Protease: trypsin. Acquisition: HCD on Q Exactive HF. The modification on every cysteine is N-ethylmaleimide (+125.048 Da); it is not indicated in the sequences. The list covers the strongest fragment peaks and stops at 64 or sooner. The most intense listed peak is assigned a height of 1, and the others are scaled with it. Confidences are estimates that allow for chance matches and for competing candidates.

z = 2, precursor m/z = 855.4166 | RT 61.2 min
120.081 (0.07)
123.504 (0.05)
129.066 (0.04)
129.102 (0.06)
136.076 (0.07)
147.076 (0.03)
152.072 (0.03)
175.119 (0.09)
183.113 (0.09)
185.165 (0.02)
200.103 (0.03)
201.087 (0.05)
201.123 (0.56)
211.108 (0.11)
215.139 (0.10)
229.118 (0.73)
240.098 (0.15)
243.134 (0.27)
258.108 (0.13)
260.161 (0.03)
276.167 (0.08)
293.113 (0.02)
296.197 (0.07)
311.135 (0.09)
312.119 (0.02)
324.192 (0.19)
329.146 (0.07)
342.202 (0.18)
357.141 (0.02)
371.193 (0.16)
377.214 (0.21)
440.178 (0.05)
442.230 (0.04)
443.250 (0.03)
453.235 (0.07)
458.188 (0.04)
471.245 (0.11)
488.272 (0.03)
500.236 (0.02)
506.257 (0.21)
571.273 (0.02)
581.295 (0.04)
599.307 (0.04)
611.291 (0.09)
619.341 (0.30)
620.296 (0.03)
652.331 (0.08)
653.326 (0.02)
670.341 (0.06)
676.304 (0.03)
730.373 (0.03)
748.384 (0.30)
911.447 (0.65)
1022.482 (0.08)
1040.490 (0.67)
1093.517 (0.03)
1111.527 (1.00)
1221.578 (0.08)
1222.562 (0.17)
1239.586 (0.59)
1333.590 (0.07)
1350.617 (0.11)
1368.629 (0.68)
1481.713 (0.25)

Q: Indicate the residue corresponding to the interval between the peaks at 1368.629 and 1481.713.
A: The gap equals 113.084 and corresponds to leucine or isoleucine (L/I), which has a residue mass of 113.084.

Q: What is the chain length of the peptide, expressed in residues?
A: 14 amino acid residues.

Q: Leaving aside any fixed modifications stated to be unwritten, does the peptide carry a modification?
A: No modification to report.

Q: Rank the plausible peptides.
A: {"EVIEQAEYELETTR": "99%"}

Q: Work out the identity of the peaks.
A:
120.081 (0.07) ?
123.504 (0.05) ?
129.066 (0.04) ?
129.102 (0.06) ?
136.076 (0.07) imm Y
147.076 (0.03) ?
152.072 (0.03) ?
175.119 (0.09) y(1)
183.113 (0.09) ?
185.165 (0.02) ?
200.103 (0.03) internal QA
201.087 (0.05) internal AE
201.123 (0.56) a(2)
211.108 (0.11) b(2)-H2O
215.139 (0.10) internal IE-CO
229.118 (0.73) b(2)
240.098 (0.15) internal EQ-H2O
243.134 (0.27) internal IE
258.108 (0.13) internal EQ
260.161 (0.03) ?
276.167 (0.08) y(2)
293.113 (0.02) internal EY
296.197 (0.07) ?
311.135 (0.09) internal EQA-H2O
312.119 (0.02) ?
324.192 (0.19) b(3)-H2O
329.146 (0.07) internal EQA
342.202 (0.18) b(3)
357.141 (0.02) ?
371.193 (0.16) internal IEQ
377.214 (0.21) y(3)
440.178 (0.05) ?
442.230 (0.04) internal IEQA
443.250 (0.03) a(4)
453.235 (0.07) b(4)-H2O
458.188 (0.04) internal EQAE
471.245 (0.11) b(4)
488.272 (0.03) ?
500.236 (0.02) ?
506.257 (0.21) y(4)
571.273 (0.02) ?
581.295 (0.04) b(5)-H2O
599.307 (0.04) b(5)
611.291 (0.09) y(10)-H2O 2+
619.341 (0.30) y(5)
620.296 (0.03) y(10) 2+
652.331 (0.08) b(6)-H2O
653.326 (0.02) ?
670.341 (0.06) b(6)
676.304 (0.03) y(11)-NH3 2+
730.373 (0.03) y(6)-H2O
748.384 (0.30) y(6)
911.447 (0.65) y(7)
1022.482 (0.08) y(8)-H2O
1040.490 (0.67) y(8)
1093.517 (0.03) y(9)-H2O
1111.527 (1.00) y(9)
1221.578 (0.08) y(10)-H2O
1222.562 (0.17) y(10)-NH3
1239.586 (0.59) y(10)
1333.590 (0.07) ?
1350.617 (0.11) y(11)-H2O
1368.629 (0.68) y(11)
1481.713 (0.25) y(12)

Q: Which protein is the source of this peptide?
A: Probable NADH dehydrogenase [ubiquinone] 1 alpha subcomplex subunit 5 (ndua-5, Q18359), residues 113 to 126.